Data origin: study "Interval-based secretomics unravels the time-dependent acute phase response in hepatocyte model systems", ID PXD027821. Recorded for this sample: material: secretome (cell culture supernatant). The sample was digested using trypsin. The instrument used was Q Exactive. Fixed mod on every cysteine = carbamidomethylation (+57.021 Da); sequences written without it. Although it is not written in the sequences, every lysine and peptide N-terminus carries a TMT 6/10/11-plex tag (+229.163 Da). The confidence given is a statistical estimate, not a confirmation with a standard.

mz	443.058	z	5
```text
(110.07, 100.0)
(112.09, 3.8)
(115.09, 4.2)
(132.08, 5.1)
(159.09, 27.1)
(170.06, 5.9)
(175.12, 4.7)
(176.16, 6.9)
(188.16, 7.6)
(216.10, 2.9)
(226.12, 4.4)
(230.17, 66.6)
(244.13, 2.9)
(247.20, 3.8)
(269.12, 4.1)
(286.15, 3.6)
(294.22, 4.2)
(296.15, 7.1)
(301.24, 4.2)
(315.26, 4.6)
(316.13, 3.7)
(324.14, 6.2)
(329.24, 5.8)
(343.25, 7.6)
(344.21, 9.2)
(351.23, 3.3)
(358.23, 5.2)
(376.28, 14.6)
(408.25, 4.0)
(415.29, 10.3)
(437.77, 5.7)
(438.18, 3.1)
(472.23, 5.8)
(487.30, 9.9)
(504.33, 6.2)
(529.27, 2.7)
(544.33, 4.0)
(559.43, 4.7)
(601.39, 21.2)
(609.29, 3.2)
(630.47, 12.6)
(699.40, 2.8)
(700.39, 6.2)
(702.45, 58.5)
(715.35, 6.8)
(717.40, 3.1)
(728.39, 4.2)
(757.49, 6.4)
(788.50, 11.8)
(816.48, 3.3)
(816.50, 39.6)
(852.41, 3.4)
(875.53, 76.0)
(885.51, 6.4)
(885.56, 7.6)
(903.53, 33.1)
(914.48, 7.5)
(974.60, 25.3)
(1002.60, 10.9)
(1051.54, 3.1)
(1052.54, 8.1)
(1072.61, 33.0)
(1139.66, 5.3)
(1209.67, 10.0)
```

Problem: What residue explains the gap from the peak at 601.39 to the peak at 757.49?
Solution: Here the gap is 156.10, a match for arginine (R) with its residue mass of 156.10.

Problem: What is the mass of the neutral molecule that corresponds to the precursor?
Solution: It comes to 2210.254 Da, via (m/z − 1.00728) × 5.

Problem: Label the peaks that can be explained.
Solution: 376.28 y_1 | 504.33 y_2 | 601.39 y_3 | 757.49 y_4 | 1072.61 y_6 | 1209.67 y_7 | 294.22 b_1^2 | 702.45 b_2 | 816.50 b_3 | 903.53 b_4 | 1002.60 b_5 | 1139.66 b_6 | 487.30 y_2-NH3 | 885.51 b_4-H2O | 559.43 a_1 | 788.50 a_3 | 875.53 a_4 | 974.60 a_5 | 226.12 internal PQ | 286.15 internal ER | 296.15 internal HW-CO | 316.13 internal WE | 324.14 internal HW | 472.23 internal WER | 609.29 internal HWER | 110.07 immonium H | 112.09 immonium R-NH3 | 159.09 immonium W | 230.17 intact tag

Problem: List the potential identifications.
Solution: KDNSVHWERPQK, probability 99%

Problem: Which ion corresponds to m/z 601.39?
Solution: Ion: y_3. m/z: 601.39. Corresponds to the last 3 residues (PQK), charge 1+.